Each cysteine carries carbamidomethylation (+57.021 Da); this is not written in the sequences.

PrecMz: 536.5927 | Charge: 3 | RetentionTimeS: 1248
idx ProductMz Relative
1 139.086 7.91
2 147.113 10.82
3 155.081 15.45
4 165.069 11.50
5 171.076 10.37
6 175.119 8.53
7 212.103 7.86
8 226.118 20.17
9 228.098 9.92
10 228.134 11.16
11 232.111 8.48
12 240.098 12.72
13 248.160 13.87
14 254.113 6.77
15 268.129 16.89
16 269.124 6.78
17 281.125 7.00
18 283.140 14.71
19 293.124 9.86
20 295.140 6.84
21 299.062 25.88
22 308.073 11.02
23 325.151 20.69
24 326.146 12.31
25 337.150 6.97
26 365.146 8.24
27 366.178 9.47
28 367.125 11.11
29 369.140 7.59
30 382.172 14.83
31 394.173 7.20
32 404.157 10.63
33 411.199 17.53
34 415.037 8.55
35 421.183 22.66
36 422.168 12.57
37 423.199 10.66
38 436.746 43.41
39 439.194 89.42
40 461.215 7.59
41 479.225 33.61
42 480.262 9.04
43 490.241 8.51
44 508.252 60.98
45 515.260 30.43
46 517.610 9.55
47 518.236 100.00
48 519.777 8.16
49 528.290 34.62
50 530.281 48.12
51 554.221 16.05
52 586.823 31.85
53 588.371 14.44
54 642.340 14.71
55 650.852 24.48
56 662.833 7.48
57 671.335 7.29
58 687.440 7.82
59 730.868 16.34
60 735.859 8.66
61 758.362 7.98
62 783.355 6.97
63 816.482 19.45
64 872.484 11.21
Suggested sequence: M[Oxidation]CQIGSSNRNPVTK
Est. probability: 0.75
Observed mass: 1606.756 Da
Explained peaks:
| m/z | ion |
|---|---|
| 147.113 | y1 |
| 248.160 | y2 |
| 308.073 | b2 |
| 515.260 | prec-CH4SO+++ |
| 530.281 | y10++ |
| 586.823 | y11++ |
| 642.340 | y12-NH3++ |
| 650.852 | y12++ |
| 730.868 | y13++ |

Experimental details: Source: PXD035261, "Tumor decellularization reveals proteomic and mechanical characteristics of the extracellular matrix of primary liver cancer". The sample is from Homo sapiens. Proteins were digested with trypsin. MS instrument: Orbitrap Fusion Lumos | fragmentation: HCD.